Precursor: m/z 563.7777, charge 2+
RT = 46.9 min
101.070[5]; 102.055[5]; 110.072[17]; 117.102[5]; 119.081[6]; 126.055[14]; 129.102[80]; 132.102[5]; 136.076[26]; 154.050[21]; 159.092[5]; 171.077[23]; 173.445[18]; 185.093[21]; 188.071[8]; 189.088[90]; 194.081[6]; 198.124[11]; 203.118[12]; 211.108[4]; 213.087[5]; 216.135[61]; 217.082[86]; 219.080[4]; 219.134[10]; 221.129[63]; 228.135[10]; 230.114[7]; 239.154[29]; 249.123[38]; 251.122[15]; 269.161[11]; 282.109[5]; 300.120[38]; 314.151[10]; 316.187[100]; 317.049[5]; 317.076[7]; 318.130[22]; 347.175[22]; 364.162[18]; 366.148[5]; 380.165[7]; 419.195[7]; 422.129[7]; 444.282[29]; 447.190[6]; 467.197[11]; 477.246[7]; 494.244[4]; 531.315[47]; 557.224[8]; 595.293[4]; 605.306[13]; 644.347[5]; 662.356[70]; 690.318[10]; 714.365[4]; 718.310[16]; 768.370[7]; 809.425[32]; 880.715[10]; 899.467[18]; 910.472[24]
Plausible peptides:
  SETFMSKPSI (prob. 99%)
Mods: none | Chemical formula: C49H79N11O17S | Monoisotopic mass: 1125.5376 Da | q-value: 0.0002 | Measured neutral mass: 1125.541 Da | Residues whose order the peaks leave open: S1-E2
Peak identities: 102.055 [imm(E)] | 132.102 [y1] | 185.093 [int PS] | 189.088 [a2] | 198.124 [int SK-H2O] | 216.135 [int SK] | 217.082 [b2] | 219.080 [int MS] | 219.134 [y2] | 221.129 [int TF-CO] | 249.123 [int TF] | 300.120 [b3-H2O] | 316.187 [y3] | 318.130 [b3] | 347.175 [int MSK] | 366.148 [int FMS] | 380.165 [int TFM] | 444.282 [y4] | 447.190 [b4-H2O] | 467.197 [int TFMS] | 494.244 [int FMSK] | 531.315 [y5] | 644.347 [y6-H2O] | 662.356 [y6] | 809.425 [y7] | 910.472 [y8]

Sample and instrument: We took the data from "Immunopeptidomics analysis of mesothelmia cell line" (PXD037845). Organism of origin: Homo sapiens. The samples were not digested with a protease. Instrument: Orbitrap Fusion.